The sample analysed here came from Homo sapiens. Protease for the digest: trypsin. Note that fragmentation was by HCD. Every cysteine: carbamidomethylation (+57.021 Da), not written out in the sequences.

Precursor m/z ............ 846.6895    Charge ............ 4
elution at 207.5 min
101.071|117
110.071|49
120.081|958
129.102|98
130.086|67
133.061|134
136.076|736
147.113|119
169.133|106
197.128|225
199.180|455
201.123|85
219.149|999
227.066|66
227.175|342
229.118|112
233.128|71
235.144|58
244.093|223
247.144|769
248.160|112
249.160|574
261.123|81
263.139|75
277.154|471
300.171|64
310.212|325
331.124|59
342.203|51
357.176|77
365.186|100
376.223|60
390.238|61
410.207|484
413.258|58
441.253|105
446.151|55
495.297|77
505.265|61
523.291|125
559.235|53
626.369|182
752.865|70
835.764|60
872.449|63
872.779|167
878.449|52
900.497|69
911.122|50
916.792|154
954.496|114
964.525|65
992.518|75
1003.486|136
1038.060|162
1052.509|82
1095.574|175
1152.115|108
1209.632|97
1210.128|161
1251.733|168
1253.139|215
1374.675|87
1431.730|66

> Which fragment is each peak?
147.11 [y1] | 248.16 [y2] | 900.50 [y15^2] | 964.53 [y16^2] | 1038.06 [y17^2] | 1095.57 [y18^2] | 1152.12 [y19^2] | 1209.63 [y20^2] | 1253.14 [y21^2] | 835.76 [y21^3] | 878.45 [y22^3] | 1374.68 [y23^2] | 916.79 [y23^3] | 954.50 [y24^3] | 247.14 [b2] | 410.21 [b3] | 523.29 [b4] | 129.10 [y1-18] | 130.09 [y1-17] | 219.15 [a2] | 495.30 [a4] | 199.18 [internal LL-28] | 201.12 [internal VT] | 227.18 [internal LL] | 229.12 [internal LD] | 235.14 [internal VY-28] | 244.09 [internal DQ] | 249.16 [internal YL-28] | 263.14 [internal VY] | 277.15 [internal YL] | 331.12 [internal DQS] | 342.20 [internal LLD] | 357.18 [internal LDQ] | 376.22 [internal VYL] | 390.24 [internal YLL] | 446.15 [internal DQSD] | 505.27 [internal YLLD] | 101.07 [immonium Q] | 120.08 [immonium F] | 136.08 [immonium Y] | 1210.13 [y20^2 iso1]

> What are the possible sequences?
FVYLLDQSDLDFQEELEVARLREEVVTK
ID confidence: 99%